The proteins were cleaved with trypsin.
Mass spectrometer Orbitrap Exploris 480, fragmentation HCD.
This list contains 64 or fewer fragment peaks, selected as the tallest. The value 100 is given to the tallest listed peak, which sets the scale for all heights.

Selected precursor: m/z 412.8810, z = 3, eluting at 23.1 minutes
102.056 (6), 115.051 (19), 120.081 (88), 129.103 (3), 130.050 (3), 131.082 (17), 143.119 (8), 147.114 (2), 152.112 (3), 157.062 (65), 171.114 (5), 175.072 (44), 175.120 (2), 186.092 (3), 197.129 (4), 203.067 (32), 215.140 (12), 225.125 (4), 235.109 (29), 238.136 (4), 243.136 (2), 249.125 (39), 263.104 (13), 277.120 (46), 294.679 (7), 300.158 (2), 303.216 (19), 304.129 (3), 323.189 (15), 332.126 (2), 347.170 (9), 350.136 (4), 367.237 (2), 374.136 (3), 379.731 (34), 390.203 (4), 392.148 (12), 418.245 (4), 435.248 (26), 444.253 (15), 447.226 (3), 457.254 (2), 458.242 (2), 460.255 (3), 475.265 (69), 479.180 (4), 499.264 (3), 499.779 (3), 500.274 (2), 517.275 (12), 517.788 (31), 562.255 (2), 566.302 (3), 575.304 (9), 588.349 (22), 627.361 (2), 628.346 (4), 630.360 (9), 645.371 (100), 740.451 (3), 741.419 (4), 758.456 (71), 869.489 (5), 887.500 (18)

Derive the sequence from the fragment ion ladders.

The neutral mass of the precursor (m/z 412.8810, 3+) is 1235.621 Da.

y ions read from the C-terminal end; the starting point is water plus a proton (19.018):
y1 147.114: +128.096 = K
y2 303.216: +156.102 = R
y3 418.245: +115.029 = D
y4 475.265: +57.020 = G
y5 588.349: +113.084 = L/I
y6 645.371: +57.022 = G
y7 758.456: +113.085 = L/I
y8 887.500: +129.044 = E
Taking the last y ion from MH+ leaves 349.13 = a gap (could be W + Y, in either order)

Series: b; read from: N-terminus; start: a proton (1.007):
b2 203.067: +202.060 = a gap (could be A + M, or C + V, or D + S, in either order)
b3 350.136: +147.069 = F
b4 479.180: +129.044 = E

Together the steps give <gap 202.060>FELGLGDRK, with each open stretch written as its mass. Any L could be I.

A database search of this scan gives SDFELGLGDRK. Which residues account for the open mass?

202.060 = SD (calculated 202.059)
Total: 1235.615 Da calculated, 1235.621 Da from the precursor.

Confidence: 99%
Ion assignments: 147.114 y_1; 303.216 y_2; 152.112 y_2++; 418.245 y_3; 475.265 y_4; 238.136 y_4++; 588.349 y_5; 294.679 y_5++; 645.371 y_6; 323.189 y_6++; 758.456 y_7; 379.731 y_7++; 887.500 y_8; 444.253 y_8++; 517.788 y_9++; 575.304 y_10++; 203.067 b_2; 350.136 b_3; 479.180 b_4; 129.103 y_1-H2O; 457.254 y_4-H2O; 458.242 y_4-NH3; 627.361 y_6-H2O; 628.346 y_6-NH3; 740.451 y_7-H2O; 869.489 y_8-H2O; 435.248 y_8-H2O++; 566.302 y_10-H2O++; 332.126 b_3-H2O; 175.072 a_2; 143.119 internal-LG-CO; 171.114 internal-LG; 215.140 internal-EL-CO; 225.125 internal-EL-H2O; 235.109 internal-DF-CO; 243.136 internal-EL; 249.125 internal-FE-CO; 263.104 internal-DF; 277.120 internal-FE; 300.158 internal-ELG; 374.136 internal-DFE-H2O; 390.203 internal-FEL; 392.148 internal-DFE; 447.226 internal-FELG; 102.056 imm(E); 120.081 imm(F)